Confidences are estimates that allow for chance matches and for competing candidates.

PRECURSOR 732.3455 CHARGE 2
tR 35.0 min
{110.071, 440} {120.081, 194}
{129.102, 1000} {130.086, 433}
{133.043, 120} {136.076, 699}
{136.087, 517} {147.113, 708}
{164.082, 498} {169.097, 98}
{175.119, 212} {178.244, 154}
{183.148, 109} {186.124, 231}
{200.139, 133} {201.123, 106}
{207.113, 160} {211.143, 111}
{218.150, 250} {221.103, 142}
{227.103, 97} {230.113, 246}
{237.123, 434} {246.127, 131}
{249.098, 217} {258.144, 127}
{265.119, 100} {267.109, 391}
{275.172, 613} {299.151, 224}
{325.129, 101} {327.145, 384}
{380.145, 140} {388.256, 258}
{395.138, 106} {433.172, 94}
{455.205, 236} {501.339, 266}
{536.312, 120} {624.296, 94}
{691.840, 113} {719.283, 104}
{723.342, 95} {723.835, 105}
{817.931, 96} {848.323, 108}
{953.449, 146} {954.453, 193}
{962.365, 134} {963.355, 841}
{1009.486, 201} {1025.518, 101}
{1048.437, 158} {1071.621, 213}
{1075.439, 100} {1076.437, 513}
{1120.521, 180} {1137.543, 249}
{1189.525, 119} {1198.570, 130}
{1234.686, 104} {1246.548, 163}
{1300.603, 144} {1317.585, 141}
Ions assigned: [(110.071, "immonium H"), (129.102, "y1-H2O"), (130.086, "y1-NH3"), (136.076, "immonium Y"), (147.113, "y1"), (200.139, "y2-H2O"), (201.123, "y2-NH3"), (218.150, "y2"), (230.113, "internal-QT"), (258.144, "y3-NH3"), (275.172, "y3"), (325.129, "b2-H2O"), (388.256, "y4"), (501.339, "y5"), (719.283, "b5"), (723.342, "prec-H2O^2"), (723.835, "prec-NH3^2"), (848.323, "b6"), (963.355, "b7"), (1048.437, "a8"), (1076.437, "b8"), (1189.525, "b9"), (1246.548, "b10"), (1317.585, "b11")]
Putative peptide: (+42.01)-HYQTM(+15.99)EDLLGAK (70%)
Precursor neutral mass: 1462.676 Da

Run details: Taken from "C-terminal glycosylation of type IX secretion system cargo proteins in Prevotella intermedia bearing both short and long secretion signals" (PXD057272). The sample originates from Prevotella intermedia ATCC 25611 = DSM 20706. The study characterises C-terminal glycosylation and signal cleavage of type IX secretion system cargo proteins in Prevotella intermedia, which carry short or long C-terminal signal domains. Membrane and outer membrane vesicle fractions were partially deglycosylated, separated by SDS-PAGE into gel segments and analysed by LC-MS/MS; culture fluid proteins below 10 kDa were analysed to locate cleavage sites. Sample details: strain: ATCC 25611; medium: brain-heart infusion and tryptic soy broth with hemin, vitamin K and cysteine; time: 24 h growth. The digestion used trypsin. Acquired on Orbitrap Fusion Lumos.